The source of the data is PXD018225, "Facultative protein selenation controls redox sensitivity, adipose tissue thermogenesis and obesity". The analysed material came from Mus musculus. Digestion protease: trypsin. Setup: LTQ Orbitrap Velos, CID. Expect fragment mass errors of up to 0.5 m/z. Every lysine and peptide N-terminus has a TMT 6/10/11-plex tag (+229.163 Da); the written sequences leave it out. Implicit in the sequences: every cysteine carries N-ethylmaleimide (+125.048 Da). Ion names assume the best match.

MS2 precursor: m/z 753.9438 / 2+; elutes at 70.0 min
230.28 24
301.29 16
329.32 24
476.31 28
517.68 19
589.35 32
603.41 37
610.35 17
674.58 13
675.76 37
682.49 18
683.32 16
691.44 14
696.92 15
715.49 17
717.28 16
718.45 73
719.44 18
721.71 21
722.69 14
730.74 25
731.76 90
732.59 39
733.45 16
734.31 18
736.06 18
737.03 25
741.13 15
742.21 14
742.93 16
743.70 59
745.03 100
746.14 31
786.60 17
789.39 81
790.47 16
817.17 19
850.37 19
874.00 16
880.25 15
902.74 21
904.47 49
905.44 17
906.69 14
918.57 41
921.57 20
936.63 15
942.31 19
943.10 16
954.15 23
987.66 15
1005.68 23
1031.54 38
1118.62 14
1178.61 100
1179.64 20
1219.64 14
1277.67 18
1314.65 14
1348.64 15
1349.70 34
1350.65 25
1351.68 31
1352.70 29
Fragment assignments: 603.41 is y5, 789.39 is y7, 918.57 is y8, 1031.54 is y9, 1178.61 is y10, 329.32 is b1, 476.31 is b2, 589.35 is b3, 718.45 is b4, 904.47 is b6, 1005.68 is b7, 1118.62 is b8, 1219.64 is b9, 301.29 is a1, 745.03 is precursor-H2O++, 719.44 is b4 iso1, 790.47 is y7 iso1, 905.44 is b6 iso1, 1179.64 is y10 iso1
Putative peptide: VFLEGETITLR
Posterior probability: 99%
Mods: only the fixed ones | Formula: C66[13C]4H116N15[15N]O20 | Intensity explained: 43% | Neutral mass: 1505.873 Da | Order not fixed by the main ion series: G5-E6, L10-R11